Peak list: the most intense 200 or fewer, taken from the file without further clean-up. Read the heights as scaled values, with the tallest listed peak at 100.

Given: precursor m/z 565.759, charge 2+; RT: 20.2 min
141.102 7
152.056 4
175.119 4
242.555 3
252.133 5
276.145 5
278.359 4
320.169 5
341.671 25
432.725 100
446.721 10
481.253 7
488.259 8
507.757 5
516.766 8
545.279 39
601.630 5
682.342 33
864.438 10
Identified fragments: [(175.119, "y1 +R"), (488.259, "y6"), (545.279, "y7 +G"), (682.342, "y8 +H"), (341.671, "y8(2+)"), (864.438, "y10-98"), (432.725, "y10-98(2+)"), (481.253, "y11-98(2+)"), (252.133, "b3-98"), (141.102, "a2"), (516.766, "precursor-98(2+)")]
Candidate: APT[Phospho]VHGGAGGAR - 99%
PTMs: phosphorylation on T3 | Intensity explained: 86% | Bond coverage: 4 of 11 | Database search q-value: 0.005 | Species: Homo sapiens

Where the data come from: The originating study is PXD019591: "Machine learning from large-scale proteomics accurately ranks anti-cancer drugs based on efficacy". Taxonomy: Homo sapiens. Experimental condition: material: cancer cell line. The sample was digested using trypsin. Instrument | Q Exactive Plus.